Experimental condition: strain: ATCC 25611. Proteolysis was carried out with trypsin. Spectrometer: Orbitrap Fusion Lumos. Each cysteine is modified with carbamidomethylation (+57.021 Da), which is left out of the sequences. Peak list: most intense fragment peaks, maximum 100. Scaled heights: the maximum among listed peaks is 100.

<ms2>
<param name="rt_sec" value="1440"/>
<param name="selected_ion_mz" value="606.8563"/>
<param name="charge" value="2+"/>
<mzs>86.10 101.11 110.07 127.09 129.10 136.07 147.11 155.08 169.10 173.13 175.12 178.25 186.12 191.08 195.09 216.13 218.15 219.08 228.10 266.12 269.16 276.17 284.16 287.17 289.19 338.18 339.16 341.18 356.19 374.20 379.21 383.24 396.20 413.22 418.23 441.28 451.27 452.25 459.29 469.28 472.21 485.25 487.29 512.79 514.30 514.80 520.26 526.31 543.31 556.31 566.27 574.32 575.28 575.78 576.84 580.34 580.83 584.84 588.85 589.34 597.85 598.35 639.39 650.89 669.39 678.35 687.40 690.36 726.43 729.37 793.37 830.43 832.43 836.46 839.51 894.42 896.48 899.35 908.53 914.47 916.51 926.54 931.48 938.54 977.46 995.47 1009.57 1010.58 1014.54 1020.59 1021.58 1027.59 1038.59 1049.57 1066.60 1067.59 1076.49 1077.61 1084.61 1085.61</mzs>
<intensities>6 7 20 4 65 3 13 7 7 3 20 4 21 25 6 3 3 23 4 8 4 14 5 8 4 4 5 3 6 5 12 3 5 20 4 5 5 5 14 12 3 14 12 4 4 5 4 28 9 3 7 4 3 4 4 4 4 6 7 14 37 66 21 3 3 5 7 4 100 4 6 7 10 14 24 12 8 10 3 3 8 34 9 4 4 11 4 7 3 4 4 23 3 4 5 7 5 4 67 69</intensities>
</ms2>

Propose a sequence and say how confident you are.
* KGTSISIIHTR, almost certain

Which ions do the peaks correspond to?
726.43	y6
1085.61	y10 M+1
1084.61	y10
597.85	parent-H2O++
926.54	y8
526.31	y4
839.51	y7
1027.59	y9
186.12	b2
639.39	y5
110.07	imm H
175.12	y1
413.22	y3
276.17	y2
459.29	a5
469.28	b9++
487.29	b5
287.17	b3
101.11	a1
169.10	b2-NH3
687.40	b7
356.19	b4-H2O
86.10	imm L/I
451.27	int. SIIH
374.20	b4
396.20	y3-NH3
1066.60	y10-H2O
514.80	y9++ M+1
269.16	b3-H2O
514.30	y9++
1009.57	y9-H2O
574.32	b6
1020.59	b10-H2O
1038.59	b10
669.39	b7-H2O
908.53	y8-H2O
556.31	b6-H2O
Probably mixed in: HGAIPENIHVK/2 at m/z 607.84, with y1 147.11, b2 195.09, b3 266.12, b4 379.21, y3 383.24, b8 832.43, y7 836.46, y10 1077.61